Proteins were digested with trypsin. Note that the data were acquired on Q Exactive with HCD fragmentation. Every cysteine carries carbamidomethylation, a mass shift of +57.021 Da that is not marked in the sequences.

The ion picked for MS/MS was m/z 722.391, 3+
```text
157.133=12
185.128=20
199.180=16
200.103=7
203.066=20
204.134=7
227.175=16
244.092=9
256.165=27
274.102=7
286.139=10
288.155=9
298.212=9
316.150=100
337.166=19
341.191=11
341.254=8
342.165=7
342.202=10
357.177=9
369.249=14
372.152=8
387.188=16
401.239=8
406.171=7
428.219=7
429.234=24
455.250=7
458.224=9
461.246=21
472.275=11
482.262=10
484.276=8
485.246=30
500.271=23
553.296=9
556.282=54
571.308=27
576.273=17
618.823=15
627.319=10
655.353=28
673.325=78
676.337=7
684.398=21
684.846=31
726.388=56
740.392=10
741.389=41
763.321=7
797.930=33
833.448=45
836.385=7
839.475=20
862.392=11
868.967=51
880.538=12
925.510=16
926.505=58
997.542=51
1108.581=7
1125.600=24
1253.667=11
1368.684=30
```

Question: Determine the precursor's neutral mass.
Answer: With 1.00728 as the proton mass, (m/z − 1.00728) × 3 = 2164.151 Da.

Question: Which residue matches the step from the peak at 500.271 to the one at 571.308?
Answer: The residue matching the gap of 71.037 is alanine (A), residue mass 71.037.

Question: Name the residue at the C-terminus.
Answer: Residue: lysine (K).

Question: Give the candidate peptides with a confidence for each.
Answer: SDLLAALIDQQASIAVAGSHGK
How sure: 0.99
Lower-ranked matches: none in contention

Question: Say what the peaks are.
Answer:
204.13: y2
341.19: y3
485.25: y5
556.28: y6
655.35: y7
726.39: y8
839.48: y9
926.51: y10
997.54: y11
1125.60: y12
1253.67: y13
1368.68: y14
684.85: y14^2+
741.39: y15^2+
797.93: y16^2+
833.45: y17^2+
868.97: y18^2+
925.51: y19^2+
203.07: b2
316.15: b3
429.23: b4
500.27: b5
571.31: b6
684.40: b7
1108.58: y12-NH3
618.82: y13-NH3^2+
676.34: y14-NH3^2+
482.26: b5-H2O
553.30: b6-H2O
288.16: a3
401.24: a4
472.28: a5
157.13: internal LA-CO
185.13: internal LA
199.18: internal LL-CO
200.10: internal QA
227.18: internal LL
244.09: internal DQ
256.17: internal LAA
298.21: internal LLA
342.20: internal DLL
357.18: internal IDQ
369.25: internal LLAA
372.15: internal DQQ

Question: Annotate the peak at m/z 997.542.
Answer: At m/z 997.542: y11, corresponding to the last 11 residues (ASIAVAGSHGK), charge 1+.

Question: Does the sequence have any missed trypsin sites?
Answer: Zero missed sites.

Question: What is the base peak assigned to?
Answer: The peak at m/z 316.150 is the ion b3, which here means the first 3 residues (SDL), charge 1+.

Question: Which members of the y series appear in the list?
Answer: y2, y3, y5, y6, y7, y8, y9, y10, y11, y12, y13, y14, y15, y16, y17, y18 and y19.